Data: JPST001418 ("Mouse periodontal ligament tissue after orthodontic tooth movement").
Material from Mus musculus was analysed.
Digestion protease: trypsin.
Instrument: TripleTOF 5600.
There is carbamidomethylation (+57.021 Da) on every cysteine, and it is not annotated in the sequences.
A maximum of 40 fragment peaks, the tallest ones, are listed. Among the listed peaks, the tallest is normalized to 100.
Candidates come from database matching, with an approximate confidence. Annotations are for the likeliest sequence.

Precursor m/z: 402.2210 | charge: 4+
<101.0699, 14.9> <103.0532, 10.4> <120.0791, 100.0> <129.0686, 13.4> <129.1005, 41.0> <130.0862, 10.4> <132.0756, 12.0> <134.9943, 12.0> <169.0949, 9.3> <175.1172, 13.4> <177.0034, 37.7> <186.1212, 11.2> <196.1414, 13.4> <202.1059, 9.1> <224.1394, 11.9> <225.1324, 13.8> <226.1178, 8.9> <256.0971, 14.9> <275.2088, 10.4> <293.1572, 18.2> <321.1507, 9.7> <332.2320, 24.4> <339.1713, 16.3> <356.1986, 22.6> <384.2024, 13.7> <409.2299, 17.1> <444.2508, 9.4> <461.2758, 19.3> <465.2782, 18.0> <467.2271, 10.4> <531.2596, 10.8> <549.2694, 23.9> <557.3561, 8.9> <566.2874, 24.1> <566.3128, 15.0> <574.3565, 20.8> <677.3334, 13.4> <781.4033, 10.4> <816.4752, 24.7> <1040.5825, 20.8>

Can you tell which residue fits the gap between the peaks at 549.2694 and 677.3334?
The interval measures 128.0640 and matches glutamine (Q), residue mass 128.0586.

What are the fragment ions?
y2 275.2088; y3 332.2320; y4 461.2758; y5 574.3565; y7 816.4752; y8 2+ 465.2782; b2 186.1212; b5 549.2694; b6 677.3334; b6 2+ 339.1713; y1-NH3 130.0862; y4-NH3 444.2508; y9-NH3 1040.5825; b2-NH3 169.0949; b5-H2O 531.2596; int(QLN) 356.1986; imm. F 120.0791

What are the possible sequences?
KGTDFQLNQLEGKK
ID confidence: high, 99%